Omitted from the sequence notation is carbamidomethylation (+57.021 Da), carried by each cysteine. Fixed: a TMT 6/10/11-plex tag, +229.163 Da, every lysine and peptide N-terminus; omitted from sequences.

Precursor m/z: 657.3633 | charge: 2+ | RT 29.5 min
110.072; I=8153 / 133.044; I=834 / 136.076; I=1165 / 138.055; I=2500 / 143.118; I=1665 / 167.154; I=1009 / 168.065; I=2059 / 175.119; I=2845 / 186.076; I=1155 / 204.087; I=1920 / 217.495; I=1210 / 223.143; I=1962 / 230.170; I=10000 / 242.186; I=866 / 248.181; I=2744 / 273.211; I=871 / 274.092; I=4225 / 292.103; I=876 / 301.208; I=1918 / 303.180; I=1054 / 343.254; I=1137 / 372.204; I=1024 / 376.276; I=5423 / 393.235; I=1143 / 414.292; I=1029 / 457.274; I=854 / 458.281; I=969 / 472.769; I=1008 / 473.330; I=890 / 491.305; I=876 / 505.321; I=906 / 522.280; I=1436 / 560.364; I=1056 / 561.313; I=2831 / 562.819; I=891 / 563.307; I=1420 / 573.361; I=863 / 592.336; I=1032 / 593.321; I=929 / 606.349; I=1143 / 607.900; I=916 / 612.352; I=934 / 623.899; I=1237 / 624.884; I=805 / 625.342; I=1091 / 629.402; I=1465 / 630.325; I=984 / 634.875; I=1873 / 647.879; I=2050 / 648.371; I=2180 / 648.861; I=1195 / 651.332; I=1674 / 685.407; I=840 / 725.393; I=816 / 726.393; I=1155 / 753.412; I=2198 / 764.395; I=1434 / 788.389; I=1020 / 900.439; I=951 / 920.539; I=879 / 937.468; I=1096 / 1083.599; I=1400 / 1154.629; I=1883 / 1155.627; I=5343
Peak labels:
ion	m/z
y1	175.119
y4	561.313
y7	900.439
b1	301.208
b2	414.292
b5	753.412
a1	273.211
immonium H	110.072
tag ion	230.170
Top candidate: ALHSDWLSR
Conf.: 0.90
Chemical formula: C56[13C]4H93N16[15N]O16 | Mass error: +2.3 ppm | Share of listed intensity explained: 28% | Cleavages seen: 4 of 8 | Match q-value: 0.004 | Protein: N(4)-(Beta-N-acetylglucosaminyl)-L-asparaginase (Aga, P30919) | Residues: 153-161 | Precursor neutral mass: 1312.712 Da | Residues whose order the peaks leave open: H3-D5, W6-S8

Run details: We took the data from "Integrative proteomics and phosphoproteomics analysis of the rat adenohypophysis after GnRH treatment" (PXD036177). The sample derives from Rattus norvegicus. Conditions of this sample: material: adenohypophysis; multiplexed conditions: negative control and GnRH (gonadorelin) treated. Protease for the digest: trypsin. The mass spectrometer used was Q Exactive HF, with HCD as the fragmentation method.